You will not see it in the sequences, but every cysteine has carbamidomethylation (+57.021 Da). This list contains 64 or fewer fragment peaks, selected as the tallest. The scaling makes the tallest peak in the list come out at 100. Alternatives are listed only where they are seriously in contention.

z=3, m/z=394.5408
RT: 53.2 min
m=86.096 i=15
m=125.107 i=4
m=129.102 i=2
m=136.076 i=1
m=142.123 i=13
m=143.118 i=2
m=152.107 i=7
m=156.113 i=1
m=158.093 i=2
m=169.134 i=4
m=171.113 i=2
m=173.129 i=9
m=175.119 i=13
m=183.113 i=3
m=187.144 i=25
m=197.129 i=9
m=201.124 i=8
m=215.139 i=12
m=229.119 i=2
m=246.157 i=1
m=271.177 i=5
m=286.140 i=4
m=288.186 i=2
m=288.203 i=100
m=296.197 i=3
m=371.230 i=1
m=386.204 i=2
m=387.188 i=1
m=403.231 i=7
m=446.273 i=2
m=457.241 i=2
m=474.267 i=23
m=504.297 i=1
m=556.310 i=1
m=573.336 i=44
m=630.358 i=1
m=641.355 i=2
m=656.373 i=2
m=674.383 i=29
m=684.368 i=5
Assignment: DLSPQHMVVR, very likely, 90%
Mods: none | Molecular formula: C50H84N16O15S | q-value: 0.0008 | Protein match: Histidine--tRNA ligase, mitochondrial (HARS2, P49590) | Taxon: Homo sapiens | Measured neutral mass: 1180.601 Da
Assigned peaks: 86.096: imm. L/I, 175.119: y1+, 201.124: a2+, 158.093: y1-NH3+, 641.355: y5+, 229.119: b2+, 504.297: y4+

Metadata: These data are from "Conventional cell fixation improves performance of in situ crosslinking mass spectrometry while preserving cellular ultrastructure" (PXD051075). Organisms in this study: Escherichia coli and Homo sapiens. Sample conditions: strain: A549; material: cells; treatment: no fixation; dose: 1 mM labeling reagent; time: 30 min labeling; medium: Ham's F-12K with 10% FBS. Proteolysis was carried out with trypsin. Instrument used: Orbitrap Eclipse. Fragmentation used: HCD.